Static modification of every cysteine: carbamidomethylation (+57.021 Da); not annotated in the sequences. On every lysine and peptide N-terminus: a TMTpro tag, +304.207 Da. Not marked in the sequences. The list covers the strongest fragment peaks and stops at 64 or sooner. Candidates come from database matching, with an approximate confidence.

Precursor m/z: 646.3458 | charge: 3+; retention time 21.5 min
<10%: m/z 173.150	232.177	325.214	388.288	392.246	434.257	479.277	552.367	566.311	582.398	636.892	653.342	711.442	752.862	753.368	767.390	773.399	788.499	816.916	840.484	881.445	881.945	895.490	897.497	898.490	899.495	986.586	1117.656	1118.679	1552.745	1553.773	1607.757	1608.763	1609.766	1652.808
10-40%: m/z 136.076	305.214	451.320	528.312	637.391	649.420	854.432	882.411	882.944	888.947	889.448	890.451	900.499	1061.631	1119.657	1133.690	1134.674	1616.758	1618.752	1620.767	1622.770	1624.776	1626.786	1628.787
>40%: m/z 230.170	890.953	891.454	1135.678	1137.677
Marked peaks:
Y immonium 136.076
tag ion 305.214
y3++ 325.214
b1 392.246
y1 451.320
b2 479.277
y6++ 528.312
y2 552.367
b3 566.311
y3 649.420
b4 653.342
b5 767.390
y11++ 773.399
y4-NH3 788.499
b6 882.411
Proposed peptide: SSSSNDYSRPTK, 99%
Chemical formula: C69[13C]14H135N19[15N]4O29 | Intensity explained: 19% | Precursor neutral mass: 1936.016 Da | Cleavage: one end was not made by the enzyme

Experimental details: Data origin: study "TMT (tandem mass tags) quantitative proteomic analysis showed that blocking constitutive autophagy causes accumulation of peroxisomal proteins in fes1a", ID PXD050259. The biological source of the sample is Arabidopsis thaliana. Sample details: material: seedlings; medium: MS solid medium. Digestion protease: trypsin. Spectra were acquired by HCD fragmentation; the instrument was Q Exactive HF.